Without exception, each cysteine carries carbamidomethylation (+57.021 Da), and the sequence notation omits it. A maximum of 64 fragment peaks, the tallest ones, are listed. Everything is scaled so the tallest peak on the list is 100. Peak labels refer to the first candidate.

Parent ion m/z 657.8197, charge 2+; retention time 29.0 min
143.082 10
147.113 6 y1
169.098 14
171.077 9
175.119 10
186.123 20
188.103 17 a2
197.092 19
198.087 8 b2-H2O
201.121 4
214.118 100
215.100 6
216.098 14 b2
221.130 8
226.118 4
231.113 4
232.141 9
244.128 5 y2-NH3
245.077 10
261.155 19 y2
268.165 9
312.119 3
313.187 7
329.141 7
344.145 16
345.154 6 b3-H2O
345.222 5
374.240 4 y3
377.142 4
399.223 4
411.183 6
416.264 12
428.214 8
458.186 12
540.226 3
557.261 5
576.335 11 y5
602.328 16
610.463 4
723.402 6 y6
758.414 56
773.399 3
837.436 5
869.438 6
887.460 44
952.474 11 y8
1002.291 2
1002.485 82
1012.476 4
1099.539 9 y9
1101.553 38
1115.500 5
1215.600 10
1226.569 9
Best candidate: NTFDNFTTINK [confident, 99%]
Modified residues: none
Molecular formula: C58H87N15O20
Theoretical neutral mass: 1313.6252 Da
Precursor mass error: -0.3 ppm
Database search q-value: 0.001
Probably co-isolated: VNVDEVGGEALGR, charge 2, m/z 657.84; its peaks: 175.119 y1 | 214.118 b2 | 232.141 y2 | 313.187 b3 | 345.222 y3 | 416.264 y4 | 428.214 b4 | 602.328 y6 | 758.414 y8 | 887.460 y9 | 1002.485 y10 | 1101.553 y11 | 1215.600 y12

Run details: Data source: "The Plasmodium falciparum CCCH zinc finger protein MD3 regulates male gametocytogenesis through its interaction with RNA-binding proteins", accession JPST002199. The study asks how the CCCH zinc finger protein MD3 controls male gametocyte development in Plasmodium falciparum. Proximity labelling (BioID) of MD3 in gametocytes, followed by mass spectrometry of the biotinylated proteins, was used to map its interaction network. Sample conditions: organism: Plasmodium falciparum. The protease used was trypsin. Fragmentation = HCD.